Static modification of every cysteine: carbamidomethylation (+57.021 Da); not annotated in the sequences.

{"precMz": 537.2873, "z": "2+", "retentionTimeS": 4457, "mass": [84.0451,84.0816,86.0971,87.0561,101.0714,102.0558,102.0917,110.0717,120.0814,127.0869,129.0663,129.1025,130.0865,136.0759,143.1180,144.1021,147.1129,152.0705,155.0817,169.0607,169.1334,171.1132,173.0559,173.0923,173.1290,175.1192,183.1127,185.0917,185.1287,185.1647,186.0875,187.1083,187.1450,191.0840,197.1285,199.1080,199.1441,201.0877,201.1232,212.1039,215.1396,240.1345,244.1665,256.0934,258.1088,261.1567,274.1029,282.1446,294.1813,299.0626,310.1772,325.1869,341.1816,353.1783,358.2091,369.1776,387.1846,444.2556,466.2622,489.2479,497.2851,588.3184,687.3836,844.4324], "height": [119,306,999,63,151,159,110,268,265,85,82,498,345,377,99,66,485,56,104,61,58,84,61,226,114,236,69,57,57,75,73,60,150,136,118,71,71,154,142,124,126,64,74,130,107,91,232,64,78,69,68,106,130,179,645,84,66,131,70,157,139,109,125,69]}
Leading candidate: GDTLVVMPNK
Confidence: very strong
Modifications: none | Molecular formula: C46H80N12O15S | Monoisotopic mass: 1072.5587 Da | Mass error: +1.3 ppm | Explained intensity: 46% | Bond coverage: 8 of 9 | Protein: Tr-type G domain-containing protein (erfa-3, O45622) | Location: 367-376 | Organism: Caenorhabditis elegans
Fragment assignments:
- immonium K-NH3, 84.0816
- immonium L/I, 86.0971
- immonium N, 87.0561
- y1-H2O, 129.1025
- y1-NH3, 130.0865
- y1, 147.1129
- b2, 173.0559
- b3-H2O, 256.0934
- y2, 261.1567
- b3, 274.1029
- y3-NH3, 341.1816
- y3, 358.2091
- b4-H2O, 369.1776
- b4, 387.1846
- y4, 489.2479
- y5, 588.3184
- y6, 687.3836

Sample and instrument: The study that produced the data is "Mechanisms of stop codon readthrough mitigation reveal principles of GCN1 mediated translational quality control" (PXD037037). Species listed for the study: Caenorhabditis elegans and Homo sapiens. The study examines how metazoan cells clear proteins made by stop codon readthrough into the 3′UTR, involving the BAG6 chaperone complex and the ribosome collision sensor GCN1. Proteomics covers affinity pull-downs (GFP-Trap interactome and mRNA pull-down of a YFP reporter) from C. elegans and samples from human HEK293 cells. The protease here was trypsin. Instrument: Q Exactive HF, HCD.